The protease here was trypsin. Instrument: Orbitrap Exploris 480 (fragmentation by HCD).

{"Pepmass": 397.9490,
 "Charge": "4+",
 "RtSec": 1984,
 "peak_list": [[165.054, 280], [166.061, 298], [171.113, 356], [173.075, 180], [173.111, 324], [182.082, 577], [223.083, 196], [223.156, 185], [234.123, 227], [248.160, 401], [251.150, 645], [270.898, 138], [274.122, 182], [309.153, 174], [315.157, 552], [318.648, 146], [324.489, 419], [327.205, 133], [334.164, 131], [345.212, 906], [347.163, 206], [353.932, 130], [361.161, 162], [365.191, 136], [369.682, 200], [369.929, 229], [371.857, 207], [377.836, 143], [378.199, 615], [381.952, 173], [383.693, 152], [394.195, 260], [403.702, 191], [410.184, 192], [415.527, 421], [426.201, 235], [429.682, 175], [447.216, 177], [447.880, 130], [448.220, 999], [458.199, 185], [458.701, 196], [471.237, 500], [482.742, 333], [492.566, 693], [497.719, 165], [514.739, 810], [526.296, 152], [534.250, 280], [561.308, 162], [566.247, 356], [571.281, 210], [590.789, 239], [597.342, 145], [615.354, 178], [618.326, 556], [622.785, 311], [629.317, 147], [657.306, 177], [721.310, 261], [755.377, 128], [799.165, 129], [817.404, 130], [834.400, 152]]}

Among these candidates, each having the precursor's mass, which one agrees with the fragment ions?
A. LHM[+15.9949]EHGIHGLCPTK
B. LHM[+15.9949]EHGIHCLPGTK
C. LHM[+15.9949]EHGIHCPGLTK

A, sequence LHM[+15.9949]EHGIHGLCPTK.

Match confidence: probable, 95%
Labelled peaks: [(248.160, "y2+ +TK"), (345.212, "y3+ +P"), (173.111, "y3++"), (448.220, "y4+ +C"), (561.308, "y5+ +L"), (618.326, "y6+ +G"), (755.377, "y7+ +H"), (378.199, "y7++"), (492.566, "y13+++"), (251.150, "b2+ +LH"), (721.310, "b6+"), (361.161, "b6++"), (834.400, "b7+ +I"), (324.489, "b8+++ +H"), (514.739, "b9++ +G"), (571.281, "b10++ +L"), (622.785, "b11++ +C"), (415.527, "b11+++"), (447.880, "b12+++ +P"), (327.205, "y3-H2O+"), (369.682, "y7-NH3++"), (657.306, "b6-CH4SO+"), (223.156, "a2+"), (381.952, "precursor-CH4SO++++"), (171.113, "internal GI"), (274.122, "internal GLC"), (365.191, "internal GIHG")]